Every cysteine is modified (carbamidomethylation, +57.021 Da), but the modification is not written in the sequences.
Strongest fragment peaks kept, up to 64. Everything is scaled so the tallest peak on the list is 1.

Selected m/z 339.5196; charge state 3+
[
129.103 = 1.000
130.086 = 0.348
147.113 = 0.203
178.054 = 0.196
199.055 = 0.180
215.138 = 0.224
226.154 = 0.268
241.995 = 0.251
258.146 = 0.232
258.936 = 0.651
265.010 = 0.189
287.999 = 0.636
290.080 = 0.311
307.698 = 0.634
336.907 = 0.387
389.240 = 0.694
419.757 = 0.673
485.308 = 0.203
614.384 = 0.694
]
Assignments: y1 +K = 147.113; y3 +LE = 389.240; y5 +PK = 614.384; y5^2 = 307.698; b2 +CE = 290.080; y1-H2O = 129.103; y1-NH3 = 130.086; y2-H2O = 258.146; y7-H2O^2 = 419.757; internal-PK = 226.154
Ranking:
1. CELPKLEK (high)
Modified residues: only the fixed ones | Formula: C44H77N11O14S | Mass error: -0.2 ppm | Explained intensity: 63% | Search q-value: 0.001 | Precursor neutral mass: 1015.537 Da

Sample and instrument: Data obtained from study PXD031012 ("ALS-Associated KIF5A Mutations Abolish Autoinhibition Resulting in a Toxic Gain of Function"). This sample is of Homo sapiens origin. Digestion enzyme: trypsin.